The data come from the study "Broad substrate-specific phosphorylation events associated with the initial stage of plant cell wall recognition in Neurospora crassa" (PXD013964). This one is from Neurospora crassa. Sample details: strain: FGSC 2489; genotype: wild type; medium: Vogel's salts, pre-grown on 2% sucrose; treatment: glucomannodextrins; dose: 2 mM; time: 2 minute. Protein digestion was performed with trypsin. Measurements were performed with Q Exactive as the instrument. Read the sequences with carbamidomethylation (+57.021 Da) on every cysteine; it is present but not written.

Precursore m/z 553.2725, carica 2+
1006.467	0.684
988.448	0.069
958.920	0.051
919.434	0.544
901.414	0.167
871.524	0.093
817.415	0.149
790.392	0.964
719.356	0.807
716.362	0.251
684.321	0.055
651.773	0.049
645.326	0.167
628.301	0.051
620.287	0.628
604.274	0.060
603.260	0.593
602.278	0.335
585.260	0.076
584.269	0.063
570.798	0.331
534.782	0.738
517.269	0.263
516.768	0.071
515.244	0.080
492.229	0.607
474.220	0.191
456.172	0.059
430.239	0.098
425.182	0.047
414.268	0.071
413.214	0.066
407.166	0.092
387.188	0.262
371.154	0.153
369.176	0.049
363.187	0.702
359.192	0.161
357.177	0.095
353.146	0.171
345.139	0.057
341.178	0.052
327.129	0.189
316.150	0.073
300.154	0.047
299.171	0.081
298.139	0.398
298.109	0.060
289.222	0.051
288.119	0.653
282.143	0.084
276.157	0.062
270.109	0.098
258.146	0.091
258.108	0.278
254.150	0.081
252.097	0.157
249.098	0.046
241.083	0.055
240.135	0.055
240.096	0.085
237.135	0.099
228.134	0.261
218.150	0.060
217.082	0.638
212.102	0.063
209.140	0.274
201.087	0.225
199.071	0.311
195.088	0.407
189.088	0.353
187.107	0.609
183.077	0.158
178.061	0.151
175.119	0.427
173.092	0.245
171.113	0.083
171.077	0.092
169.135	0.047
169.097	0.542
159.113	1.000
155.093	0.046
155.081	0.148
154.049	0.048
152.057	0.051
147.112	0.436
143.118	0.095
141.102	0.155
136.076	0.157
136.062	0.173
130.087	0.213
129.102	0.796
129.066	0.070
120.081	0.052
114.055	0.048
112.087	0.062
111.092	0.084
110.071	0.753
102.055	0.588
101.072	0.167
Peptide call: VSEAVQESEK (prob. 99%)
Modified residues: none; Share of listed intensity explained: 68%; Protein match: Valine--tRNA ligase, mitochondrial (cyt-20, P28350); Organism: Neurospora crassa; Precursor neutral mass: 1104.530 Da
Explained peaks:
m/z 147.112: y1
m/z 276.157: y2
m/z 363.187: y3
m/z 492.229: y4
m/z 620.287: y5
m/z 719.356: y6
m/z 790.392: y7
m/z 919.434: y8
m/z 1006.467: y9
m/z 187.107: b2
m/z 316.150: b3
m/z 387.188: b4
m/z 129.102: y1-H2O
m/z 130.087: y1-NH3
m/z 258.146: y2-H2O
m/z 474.220: y4-H2O
m/z 602.278: y5-H2O
m/z 603.260: y5-NH3
m/z 988.448: y9-H2O
m/z 169.097: b2-H2O
m/z 298.139: b3-H2O
m/z 369.176: b4-H2O
m/z 159.113: a2
m/z 359.192: a4
m/z 143.118: internal-AV-CO
m/z 171.113: internal-AV
m/z 173.092: internal-EA-CO
m/z 183.077: internal-EA-H2O
m/z 189.088: internal-SE-CO
m/z 199.071: internal-SE-H2O
m/z 201.087: internal-EA
m/z 217.082: internal-SE
m/z 228.134: internal-VQ
m/z 240.096: internal-QE-H2O
m/z 258.108: internal-QE
m/z 270.109: internal-SEA-H2O
m/z 282.143: internal-EAV-H2O
m/z 288.119: internal-SEA
m/z 299.171: internal-AVQ
m/z 300.154: internal-EAV
m/z 327.129: internal-QES-H2O
m/z 345.139: internal-QES
m/z 357.177: internal-VQE
m/z 101.072: Q immonium
m/z 102.055: E immonium